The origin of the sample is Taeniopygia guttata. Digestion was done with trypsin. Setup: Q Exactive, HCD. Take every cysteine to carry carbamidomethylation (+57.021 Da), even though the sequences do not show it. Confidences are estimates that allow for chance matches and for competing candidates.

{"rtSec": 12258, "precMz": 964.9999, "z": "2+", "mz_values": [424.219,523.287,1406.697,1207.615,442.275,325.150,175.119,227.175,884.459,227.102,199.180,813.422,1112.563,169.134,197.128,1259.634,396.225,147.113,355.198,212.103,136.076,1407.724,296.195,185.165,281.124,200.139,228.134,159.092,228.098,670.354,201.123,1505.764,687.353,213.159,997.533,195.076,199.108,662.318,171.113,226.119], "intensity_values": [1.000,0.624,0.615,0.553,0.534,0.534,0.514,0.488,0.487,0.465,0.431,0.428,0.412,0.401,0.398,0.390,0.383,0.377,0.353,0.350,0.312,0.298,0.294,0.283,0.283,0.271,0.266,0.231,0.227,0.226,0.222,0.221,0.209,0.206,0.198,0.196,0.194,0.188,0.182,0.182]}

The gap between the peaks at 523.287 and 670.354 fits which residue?
The gap comes to 147.067. The residue that fits is phenylalanine (F), residue mass 147.068.

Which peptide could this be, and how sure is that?
[Acetyl]-ANPVVFFDIAANGEPLGR
Certainty: 99%

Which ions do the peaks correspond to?
internal PV-CO	169.134
internal LG	171.113
y1	175.119
internal PV	197.128
internal EP-CO	199.108
internal NP	212.103
internal EP	227.102
b2	228.098
internal PVV	296.195
b3	325.150
a4	396.225
b4	424.219
y4	442.275
b5	523.287
b6	670.354
y8	813.422
y9	884.459
y10	997.533
y11	1112.563
y12	1259.634
y13	1406.697
y14	1505.764

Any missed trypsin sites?
Count: 0.

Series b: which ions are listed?
b2, b3, b4, b5 and b6.

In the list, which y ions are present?
y1, y4, y8, y9, y10, y11, y12, y13 and y14.

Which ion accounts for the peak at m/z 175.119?
Peak m/z 175.119 -> y1: the last residue (R), charge 1+.